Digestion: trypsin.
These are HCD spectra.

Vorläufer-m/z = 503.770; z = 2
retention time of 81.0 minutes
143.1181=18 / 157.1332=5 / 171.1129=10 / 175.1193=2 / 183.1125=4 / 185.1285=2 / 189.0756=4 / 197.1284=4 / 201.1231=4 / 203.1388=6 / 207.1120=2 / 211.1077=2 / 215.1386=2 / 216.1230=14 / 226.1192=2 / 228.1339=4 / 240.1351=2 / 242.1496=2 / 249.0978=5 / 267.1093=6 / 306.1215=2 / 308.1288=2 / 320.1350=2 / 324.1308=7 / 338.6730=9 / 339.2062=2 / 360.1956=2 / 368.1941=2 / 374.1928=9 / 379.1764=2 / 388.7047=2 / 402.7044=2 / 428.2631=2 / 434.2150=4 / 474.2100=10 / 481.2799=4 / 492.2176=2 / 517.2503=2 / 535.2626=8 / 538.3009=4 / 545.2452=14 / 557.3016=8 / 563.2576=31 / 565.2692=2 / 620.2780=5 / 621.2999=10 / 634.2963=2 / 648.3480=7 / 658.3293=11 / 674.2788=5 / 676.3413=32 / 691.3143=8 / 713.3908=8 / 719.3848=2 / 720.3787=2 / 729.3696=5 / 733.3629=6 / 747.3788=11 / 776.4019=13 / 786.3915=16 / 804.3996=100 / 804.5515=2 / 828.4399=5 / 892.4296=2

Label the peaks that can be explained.
* 143.1181 = GI-CO internal
* 171.1129 = GI internal
* 185.1285 = y2-H2O
* 203.1388 = y2
* 226.1192 = GPA internal
* 240.1351 = PAA internal
* 242.1496 = y3-H2O
* 249.0978 = b2-H2O
* 267.1093 = b2
* 306.1215 = b3-H2O
* 324.1308 = b3
* 338.6730 = b7^2+
* 374.1928 = b8^2+
* 402.7044 = b9^2+
* 474.2100 = b5-H2O
* 481.2799 = PAALAG internal
* 492.2176 = b5
* 535.2626 = a6
* 545.2452 = b6-H2O
* 563.2576 = b6
* 648.3480 = a7
* 658.3293 = b7-H2O
* 676.3413 = b7
* 719.3848 = a8
* 729.3696 = b8-H2O
* 747.3788 = b8
* 776.4019 = a9
* 786.3915 = b9-H2O
* 804.3996 = b9

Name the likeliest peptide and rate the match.
EHGPAALAGIA [secure]

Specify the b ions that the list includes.
b2, b3, b5, b6, b7, b8 and b9.